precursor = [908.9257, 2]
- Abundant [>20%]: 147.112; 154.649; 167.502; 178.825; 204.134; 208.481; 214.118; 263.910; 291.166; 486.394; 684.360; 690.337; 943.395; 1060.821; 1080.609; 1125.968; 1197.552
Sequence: AAAYDKC[Carbamidomethyl]YAIAQEASGK
Probability correct: 0.90
Competing matches: none
Chemical formula: C78H121N21O27S
Monoisotopic mass: 1815.8461 Da
Mass error: -5.1 ppm
Explained intensity: 51%
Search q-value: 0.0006
Protein: Polyribonucleotide nucleotidyltransferase (pnp, A5FJZ1)
Position in protein: 251-267
Species: Flavobacterium johnsoniae
Residues whose order the peaks leave open: Y4-K6, C7-Y8, A9-I10, A11-A14
Annotation:
- y11+, 1197.552
- y7+, 690.337
- b3+, 214.118
- y2+, 204.134
- y3+, 291.166
- b8+, 943.395
- y1+, 147.112

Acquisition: The sample originates from Flavobacterium johnsoniae UW101. The sample: strain: UW101; extract: SDS-PAGE gel bands, trypsin digest. The sample was digested using trypsin. MS used: Orbitrap Fusion Lumos.